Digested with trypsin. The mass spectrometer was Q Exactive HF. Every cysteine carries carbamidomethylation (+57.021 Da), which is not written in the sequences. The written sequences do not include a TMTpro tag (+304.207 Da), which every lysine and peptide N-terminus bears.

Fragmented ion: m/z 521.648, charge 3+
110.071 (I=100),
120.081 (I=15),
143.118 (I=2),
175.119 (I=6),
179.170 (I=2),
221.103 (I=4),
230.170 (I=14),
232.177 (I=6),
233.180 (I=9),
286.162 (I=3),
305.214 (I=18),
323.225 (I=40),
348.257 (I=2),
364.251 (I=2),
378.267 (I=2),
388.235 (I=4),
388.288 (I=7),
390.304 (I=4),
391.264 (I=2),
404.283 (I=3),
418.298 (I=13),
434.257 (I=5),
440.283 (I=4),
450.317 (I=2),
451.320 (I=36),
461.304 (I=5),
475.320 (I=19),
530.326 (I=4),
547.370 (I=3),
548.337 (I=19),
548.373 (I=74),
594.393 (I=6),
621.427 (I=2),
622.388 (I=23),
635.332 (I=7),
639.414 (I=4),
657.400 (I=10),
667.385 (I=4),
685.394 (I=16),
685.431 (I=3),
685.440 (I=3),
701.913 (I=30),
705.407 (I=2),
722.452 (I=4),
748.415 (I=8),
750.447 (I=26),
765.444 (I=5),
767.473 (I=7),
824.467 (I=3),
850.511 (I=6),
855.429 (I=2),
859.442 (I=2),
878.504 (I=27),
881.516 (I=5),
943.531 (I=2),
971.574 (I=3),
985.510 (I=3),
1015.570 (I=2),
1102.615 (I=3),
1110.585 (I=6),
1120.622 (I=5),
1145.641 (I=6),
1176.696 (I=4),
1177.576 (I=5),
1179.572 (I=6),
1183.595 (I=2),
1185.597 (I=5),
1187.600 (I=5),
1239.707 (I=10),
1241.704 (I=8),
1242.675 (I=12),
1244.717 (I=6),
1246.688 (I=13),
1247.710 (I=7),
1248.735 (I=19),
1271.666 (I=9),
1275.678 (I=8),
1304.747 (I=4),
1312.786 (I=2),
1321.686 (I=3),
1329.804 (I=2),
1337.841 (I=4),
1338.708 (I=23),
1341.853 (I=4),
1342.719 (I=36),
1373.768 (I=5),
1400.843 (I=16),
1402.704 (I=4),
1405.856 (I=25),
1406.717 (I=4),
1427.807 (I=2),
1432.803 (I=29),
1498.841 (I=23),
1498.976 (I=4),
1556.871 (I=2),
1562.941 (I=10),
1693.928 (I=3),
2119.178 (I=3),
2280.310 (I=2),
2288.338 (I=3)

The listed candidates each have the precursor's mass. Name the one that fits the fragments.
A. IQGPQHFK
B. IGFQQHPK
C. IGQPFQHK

It's B: IGFQQHPK.

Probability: 99%
Interpreted peaks: 110.071 H immonium | 548.373 y2 | 451.320 y1 | 878.504 b5 | 750.447 b4 | 622.388 b3 | 475.320 b2 | 305.214 tag ion | 120.081 F immonium | 418.298 b1 | 594.393 a3 | 850.511 a5 | 1145.641 y7 | 722.452 a4 | 390.304 a1 | 685.431 y3 | 1015.570 b6